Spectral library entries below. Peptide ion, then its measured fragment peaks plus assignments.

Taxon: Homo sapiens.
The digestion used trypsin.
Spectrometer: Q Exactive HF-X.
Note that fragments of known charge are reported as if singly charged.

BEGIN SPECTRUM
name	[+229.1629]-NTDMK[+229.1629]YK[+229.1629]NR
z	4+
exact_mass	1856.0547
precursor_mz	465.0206
MZ  Height  Annotation
104.05  6  imm(M)
110.07  18
112.09  8  imm(R-NH3)
113.07  3
115.09  4
116.07  4
136.08  11  imm(Y)
155.13  3
156.12  3
158.09  6  y(1)-NH3
159.07  3
173.15  7
175.12  27  y(1)
176.16  4
186.15  5
188.16  4
214.85  6
230.17  83  cleaved tag
247.20  3
248.18  4
272.14  5  y(2)-NH3
289.16  3  y(2)
313.24  3
330.27  4
344.21  10  b(1)
376.28  6
386.26  6
445.26  6  b(2)
467.33  3
516.86  3
560.29  39  b(3)
562.32  6
708.36  4
809.49  5  y(4)
912.51  5
1009.63  4  MK[+229.1629]YK[+229.1629] internal
1020.59  6  a(5)
1048.59  12  b(5)
1126.64  3
1143.67  28
1183.66  3  a(6)
1211.66  3  b(6)
1229.68  3
1280.76  4  y(6)-NH3
1297.78  34  y(6)
1357.74  3
1391.72  3
1412.80  3
1471.78  4
1513.79  4
1525.79  10
1530.81  14
1540.92  6
1543.82  25
1546.84  13
1548.83  21
1569.91  3
1628.91  9
1682.92  9
1685.93  18
1701.95  87
1729.94  3
1840.04  8
1858.07  100
END SPECTRUM
Confidence: 99%

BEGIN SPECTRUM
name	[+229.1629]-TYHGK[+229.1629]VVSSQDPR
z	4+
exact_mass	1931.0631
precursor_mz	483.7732
MZ  Height  Annotation
101.07  3  imm(Q)
102.06  2
110.07  37  imm(H)
112.09  2  imm(R-NH3)
115.09  2
116.07  1
136.08  4  imm(Y)
140.08  3
157.11  1  y(1)-H2O
158.09  4  y(1)-NH3
173.15  1
175.12  32  y(1)
176.16  2
214.77  3
216.10  1  SQ internal
227.07  1
230.17  40  cleaved tag
244.09  2  QD internal
248.18  1
254.16  4  y(2)-H2O
255.15  9  y(2)-NH3
272.17  100  y(2)
280.22  1
312.21  2
313.24  2
330.27  5
331.13  1  SQD internal
331.22  9  b(1)
376.28  4
415.29  5  GK[+229.1629] internal
444.27  1  b(8)+++
447.31  1
450.25  1
466.29  4  a(2)
476.27  2  b(2)-H2O
486.36  5
494.28  25  b(2)
512.12  2
512.32  2
514.36  4  GK[+229.1629]V internal
603.35  12  a(3)
608.38  1
613.43  1  GK[+229.1629]VV internal
631.34  24  b(3)
660.37  3  a(4)
688.36  21  b(4)
689.32  5  y(6)
788.39  1  y(7)
902.50  9
966.50  1
1017.63  23  a(5)
1030.58  3
1045.62  61  b(5)
1116.70  48  a(6)
1144.69  37  b(6)
1215.77  7  a(7)
1243.76  8  b(7)
1312.78  5  b(8)-H2O
1330.79  2  b(8)
1381.80  2
1399.81  2  b(9)-H2O
1942.02  1
2299.40  1
2318.44  1
END SPECTRUM
Confidence: 99%

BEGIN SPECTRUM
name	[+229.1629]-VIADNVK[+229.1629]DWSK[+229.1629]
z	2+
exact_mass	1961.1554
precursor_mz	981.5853
MZ  Height  Annotation
110.07  2
155.13  6
156.12  6
157.13  2
158.13  3
158.14  5
173.15  8
175.12  1
175.16  3
176.16  5
186.15  3
188.16  4
229.17  2
230.17  89  cleaved tag
248.18  1
301.24  26  a(1)
313.24  2
328.26  2
329.24  46  b(1)
376.28  15  y(1)
414.33  4  a(2)
442.32  20  b(2)
463.31  11  y(2)
473.29  2  K[+229.1629]D internal
513.36  8  b(3)
628.39  23  b(4)
649.39  33  y(3)
686.40  4  DNVK[+229.1629] internal
742.43  9  b(5)
764.42  7  y(4)
813.50  2  a(6)
841.50  5  b(6)
872.47  2
964.55  2
985.55  3
1041.63  2
1121.67  10  y(5)
1156.66  3
1158.67  3
1176.66  2
1179.67  4
1198.76  5  b(7)
1220.74  4  y(6)
1313.79  31  b(8)
1317.76  3  y(7)-NH3
1334.79  28  y(7)
1342.74  2
1431.78  1
1449.81  6  y(8)
1471.87  2  a(9)
1478.82  2
1499.86  3  b(9)
1520.85  10  y(9)
1529.83  1
1586.90  3  b(10)
1604.91  5
1633.93  13  y(10)
1733.00  4
1787.02  5
1790.03  4
1804.04  16
1806.04  33
1944.15  9
1962.17  100  prec
END SPECTRUM
Confidence: 99%

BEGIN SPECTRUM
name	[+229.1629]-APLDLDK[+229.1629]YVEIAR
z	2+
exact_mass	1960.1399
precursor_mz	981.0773
MZ  Height  Annotation
155.13  3
156.12  3
158.09  2  y(1)-NH3
158.13  2
158.14  3
173.15  6
175.12  20  y(1)
175.16  2
176.16  4
183.15  2
186.15  3
188.16  4
230.17  71  cleaved tag
246.16  3  y(2)
273.21  41  a(1)
301.21  58  b(1)
326.17  3  PLD internal
359.24  12  y(3)
398.26  3  b(2)
483.35  2  a(3)
488.28  3  y(4)
511.35  3  b(3)
587.35  2  y(5)
626.37  22  b(4)
749.44  3  LDK[+229.1629]Y internal
750.42  3  y(6)
854.48  13  b(6)
911.54  2  PLDLDK[+229.1629] internal
977.55  2
1074.61  3
1090.65  4  y(7)-NH3
1107.68  46  y(7)
1173.68  2
1179.67  2
1205.68  2  y(8)-NH3
1211.74  3  b(7)
1222.70  4  y(8)
1302.72  5
1318.76  3  y(9)-NH3
1335.79  35  y(9)
1346.81  2  a(8)
1374.81  5  b(8)
1415.80  2
1450.81  7  y(10)
1456.82  2
1473.88  4  b(9)
1486.84  2
1503.83  6
1563.90  3  y(11)
1574.92  2  a(10)
1601.92  3
1602.92  10  b(10)
1643.93  4  y(12)-NH3
1660.95  61  y(12)
1716.00  5  b(11)
1731.99  8
1786.01  3
1787.04  4  b(12)
1788.01  5
1804.03  35
1807.03  14
1901.12  6
1943.13  12
1961.15  100  prec
END SPECTRUM
Confidence: 99%